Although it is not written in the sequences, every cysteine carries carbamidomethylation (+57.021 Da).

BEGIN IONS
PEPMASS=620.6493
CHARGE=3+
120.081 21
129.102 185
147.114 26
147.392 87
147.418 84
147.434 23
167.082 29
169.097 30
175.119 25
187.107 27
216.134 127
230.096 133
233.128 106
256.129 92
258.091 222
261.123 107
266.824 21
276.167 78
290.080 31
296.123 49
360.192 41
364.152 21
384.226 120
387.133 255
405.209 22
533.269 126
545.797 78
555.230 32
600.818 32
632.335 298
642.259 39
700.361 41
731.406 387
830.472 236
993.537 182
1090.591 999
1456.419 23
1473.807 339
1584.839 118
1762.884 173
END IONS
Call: PCEPASKPYVVVQETR
Match probability: 0.99
PTMs: only the fixed ones
Chemical formula: C81H130N22O26S
Mass error: +0.7 ppm
Matched intensity: 86%
Cleavages seen: 13 of 15
Observed mass: 1858.926 Da
Fragment matches: 175.119 [y1 +R], 276.167 [y2 +T], 405.209 [y3 +E], 533.269 [y4 +Q], 632.335 [y5 +V], 731.406 [y6 +V], 830.472 [y7 +V], 993.537 [y8 +Y], 1090.591 [y9 +P], 545.797 [y9^2], 1473.807 [y13], 1762.884 [y15 +CE], 258.091 [b2 +PC], 387.133 [b3 +E], 642.259 [b6 +PAS], 1584.839 [y14-H2O], 230.096 [a2], 169.097 [int PA], 216.134 [int SK], 233.128 [int PY-CO], 256.129 [int PAS], 261.123 [int PY], 290.080 [int CE], 360.192 [int PYV], 384.226 [int PASK]

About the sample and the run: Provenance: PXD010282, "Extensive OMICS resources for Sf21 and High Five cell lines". The study's record names Spodoptera frugiperda and Trichoplusia ni. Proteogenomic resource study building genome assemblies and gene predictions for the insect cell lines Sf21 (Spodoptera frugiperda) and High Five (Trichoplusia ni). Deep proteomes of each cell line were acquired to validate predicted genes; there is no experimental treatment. The peptides result from digestion with trypsin. The software merged each recognised isotope cluster into one peak at charge 1.